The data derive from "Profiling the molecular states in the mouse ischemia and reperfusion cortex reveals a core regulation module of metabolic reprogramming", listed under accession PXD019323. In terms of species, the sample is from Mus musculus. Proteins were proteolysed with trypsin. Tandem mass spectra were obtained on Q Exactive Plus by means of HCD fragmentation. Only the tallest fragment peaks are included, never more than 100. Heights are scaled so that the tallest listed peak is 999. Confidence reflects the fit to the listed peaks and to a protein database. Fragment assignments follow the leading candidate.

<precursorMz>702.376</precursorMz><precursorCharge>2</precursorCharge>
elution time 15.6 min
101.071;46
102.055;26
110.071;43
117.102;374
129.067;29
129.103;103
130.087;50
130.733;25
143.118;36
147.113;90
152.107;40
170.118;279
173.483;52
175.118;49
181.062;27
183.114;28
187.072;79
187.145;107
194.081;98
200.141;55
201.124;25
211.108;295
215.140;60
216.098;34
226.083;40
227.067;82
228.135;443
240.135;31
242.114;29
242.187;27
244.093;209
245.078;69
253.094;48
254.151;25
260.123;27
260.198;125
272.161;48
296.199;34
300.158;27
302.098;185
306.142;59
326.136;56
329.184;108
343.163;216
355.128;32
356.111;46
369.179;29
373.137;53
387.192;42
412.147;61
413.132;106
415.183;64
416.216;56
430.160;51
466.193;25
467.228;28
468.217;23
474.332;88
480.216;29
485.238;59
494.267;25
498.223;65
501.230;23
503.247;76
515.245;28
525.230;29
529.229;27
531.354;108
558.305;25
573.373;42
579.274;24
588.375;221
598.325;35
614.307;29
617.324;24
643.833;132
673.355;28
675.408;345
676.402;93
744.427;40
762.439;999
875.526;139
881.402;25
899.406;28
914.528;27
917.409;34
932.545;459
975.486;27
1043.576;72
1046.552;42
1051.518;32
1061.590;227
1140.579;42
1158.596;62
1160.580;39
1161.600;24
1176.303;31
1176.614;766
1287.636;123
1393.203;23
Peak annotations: {"y1": 147.113, "y2": 260.198, "y3": 474.332, "y4": 531.354, "y5": 588.375, "y6": 675.408, "y7": 762.439, "y8": 875.526, "y9": 932.545, "y10": 1061.590, "y11": 1176.614, "b2": 228.135, "b3": 343.163, "b5": 529.229, "y1-H2O": 129.103, "y1-NH3": 130.087, "y2-H2O": 242.187, "y7-H2O": 744.427, "y9-H2O": 914.528, "y10-H2O": 1043.576, "y11-H2O": 1158.596, "y12-H2O++": 643.833, "b2-NH3": 211.108, "b3-NH3": 326.136, "a2": 200.141, "a5": 501.230, "int(IS-H2O)": 183.114, "int(EG)": 187.072, "int(IS)": 201.124, "int(QD-CO)": 216.098, "int(DE-H2O)": 227.067, "int(QD)": 244.093, "int(DE)": 245.078, "int(GK[+86.0368])": 272.161, "int(EGI)": 300.158, "int(DEG)": 302.098, "int(GGK[+86.0368])": 329.184, "int(QDE-H2O)": 355.128, "int(QDE)": 373.137, "int(EGIS)": 387.192, "int(DEGI)": 415.183, "int(SGGK[+86.0368])": 416.216, "int(QDEG)": 430.160, "Q immonium": 101.071, "E immonium": 102.055}
Candidate: VQDEGISSGGK[+86.0368]LK (90%)
PTMs: hydroxyisobutyrylation on K11
Calculated monoisotopic mass: 1402.7304 Da
Explained intensity: 69%
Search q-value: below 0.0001
Organism: Mus musculus